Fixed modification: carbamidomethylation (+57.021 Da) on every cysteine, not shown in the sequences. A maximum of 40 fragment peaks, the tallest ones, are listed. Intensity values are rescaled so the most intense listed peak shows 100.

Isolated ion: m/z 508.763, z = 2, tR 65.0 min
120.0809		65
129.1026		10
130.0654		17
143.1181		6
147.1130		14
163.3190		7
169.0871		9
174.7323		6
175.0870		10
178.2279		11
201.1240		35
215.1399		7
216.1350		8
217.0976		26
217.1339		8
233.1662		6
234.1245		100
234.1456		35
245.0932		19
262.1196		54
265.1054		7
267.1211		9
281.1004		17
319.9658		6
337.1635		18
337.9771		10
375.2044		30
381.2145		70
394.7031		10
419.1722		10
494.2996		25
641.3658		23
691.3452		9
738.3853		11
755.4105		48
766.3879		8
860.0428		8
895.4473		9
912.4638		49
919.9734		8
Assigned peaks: y1 +K (147.1130), y2 +S (234.1456), y3 +F (381.2145), y4 +I (494.2996), y5 +F (641.3658), y6 +N (755.4105), b2 +NF (262.1196), y1-H2O (129.1026), y2-H2O (216.1350), y6-NH3 (738.3853), b2-NH3 (245.0932), a2 (234.1245), internal NFI (375.2044), immonium F (120.0809)
Peptide candidates:
1) NFNFIFSK (99%)
PTMs: none
Elemental formula: C50H69N11O12
Calculated mass: 1015.5127 Da
Share of listed intensity explained: 61%
Backbone bonds with an ion: 6 of 7
Protein match: J domain-containing protein (PBANKA_0906900, A0A509AJT1)
Measured neutral mass: 1015.511 Da

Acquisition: This one is from Plasmodium berghei ANKA. Proteins separated by SDS-PAGE, 180-220 kDa band excised, in-gel trypsin digestion, TiO2 then Fe-NTA phosphopeptide enrichment; nanoLC C18 90 min gradient, Orbitrap Fusion Lumos DDA with HCD. Enzyme used for proteolysis: trypsin. Recorded on Orbitrap Fusion Lumos.